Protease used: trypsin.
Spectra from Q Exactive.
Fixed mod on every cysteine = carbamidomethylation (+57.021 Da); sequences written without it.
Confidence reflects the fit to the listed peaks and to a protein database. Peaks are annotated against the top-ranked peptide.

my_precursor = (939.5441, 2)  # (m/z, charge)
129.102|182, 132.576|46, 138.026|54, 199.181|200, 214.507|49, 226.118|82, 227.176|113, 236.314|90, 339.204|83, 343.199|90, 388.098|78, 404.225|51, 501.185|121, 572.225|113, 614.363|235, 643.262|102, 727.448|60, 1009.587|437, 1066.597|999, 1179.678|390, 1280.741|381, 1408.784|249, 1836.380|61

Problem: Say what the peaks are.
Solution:
199.181  a2+
226.118  GPA internal
227.176  b2+
339.204  LGPA internal
343.199  QTL internal
404.225  y3+
614.363  y5+
727.448  y6+
1009.587  y9+
1066.597  y10+
1179.678  y11+
1280.741  y12+
1408.784  y13+

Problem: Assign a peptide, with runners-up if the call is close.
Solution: IIGSVQTLGPANLPLTQR, 99%

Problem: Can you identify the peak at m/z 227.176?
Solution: The ion b2+ accounts for m/z 227.176: the first 2 residues (II), charge 1+.